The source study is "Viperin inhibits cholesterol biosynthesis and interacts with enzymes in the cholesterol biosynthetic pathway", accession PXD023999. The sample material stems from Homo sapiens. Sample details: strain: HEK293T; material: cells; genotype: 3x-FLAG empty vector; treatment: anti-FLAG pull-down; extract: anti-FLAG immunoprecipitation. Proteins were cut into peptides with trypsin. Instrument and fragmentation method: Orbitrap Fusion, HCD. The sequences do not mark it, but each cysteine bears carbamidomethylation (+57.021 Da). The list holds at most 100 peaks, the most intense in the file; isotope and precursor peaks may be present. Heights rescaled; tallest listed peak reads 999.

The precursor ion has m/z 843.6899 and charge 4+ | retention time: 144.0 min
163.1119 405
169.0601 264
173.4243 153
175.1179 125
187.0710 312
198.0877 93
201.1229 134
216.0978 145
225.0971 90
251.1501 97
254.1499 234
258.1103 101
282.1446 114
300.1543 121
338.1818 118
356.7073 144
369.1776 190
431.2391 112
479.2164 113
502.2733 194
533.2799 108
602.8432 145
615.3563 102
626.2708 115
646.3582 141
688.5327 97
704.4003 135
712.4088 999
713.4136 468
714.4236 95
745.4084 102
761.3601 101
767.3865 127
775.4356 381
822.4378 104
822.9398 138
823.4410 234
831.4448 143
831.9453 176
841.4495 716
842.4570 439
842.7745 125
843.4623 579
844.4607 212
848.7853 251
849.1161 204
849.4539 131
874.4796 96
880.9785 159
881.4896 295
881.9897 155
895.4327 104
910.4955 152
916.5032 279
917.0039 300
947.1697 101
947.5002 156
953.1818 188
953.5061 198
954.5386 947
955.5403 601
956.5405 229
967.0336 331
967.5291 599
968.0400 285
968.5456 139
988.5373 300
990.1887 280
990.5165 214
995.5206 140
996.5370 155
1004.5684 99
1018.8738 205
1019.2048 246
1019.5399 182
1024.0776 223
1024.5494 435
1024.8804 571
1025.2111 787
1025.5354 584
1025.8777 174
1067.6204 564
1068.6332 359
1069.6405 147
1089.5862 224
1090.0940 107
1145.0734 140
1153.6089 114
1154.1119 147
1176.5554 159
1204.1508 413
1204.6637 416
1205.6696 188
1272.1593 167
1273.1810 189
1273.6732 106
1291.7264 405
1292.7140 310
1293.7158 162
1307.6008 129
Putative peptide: EGISQEALHTQMLTAVQEISHLIEPLANAAR as its M+1 isotope (low, 45%); else EGISQEALHTQMLTAVQ[+0.9840]EISHLIEPLANAAR (very low, 35%)
Either deamidation, or the instrument picked a heavier isotope.
Annotation under the best match: b2-H2O (169.0601), y1 (175.1179), b2 (187.0710), SQ-H2O internal (198.0877), IS internal (201.1229), SQ internal (216.0978), SH internal (225.0971), LH internal (251.1501), QE internal (258.1103), b3-H2O (282.1446), b3 (300.1543), ISH internal (338.1818), y7++ (356.7073), b4-H2O (369.1776), y4 (431.2391), y5 (502.2733), y11++ (602.8432), y6 (615.3563), b6-H2O (626.2708), y12++ (646.3582), y7 (712.4088), y7 M+1 (713.4136), b14-H2O++ (761.3601), y15-H2O++ (822.4378), y15-NH3++ (822.9398), y8-H2O (823.4410), y15++ (831.4448), y15++ M+1 (831.9453), y8 (841.4495), y8 M+1 (842.4570), y16++ (880.9785), y17++ (916.5032), y17++ M+1 (917.0039), y9 (954.5386), y9 M+1 (955.5403), y9 M+2 (956.5405), y18++ (967.0336), y18++ M+1 (967.5291), y27+++ (995.5206), y28+++ (1024.5494), y28+++ M+1 (1024.8804), y28+++ M+2 (1025.2111), y10 (1067.6204), y10 M+1 (1068.6332), y10 M+2 (1069.6405), b11-H2O (1176.5554), y23++ (1272.1593), y12 (1291.7264), b12-H2O (1307.6008)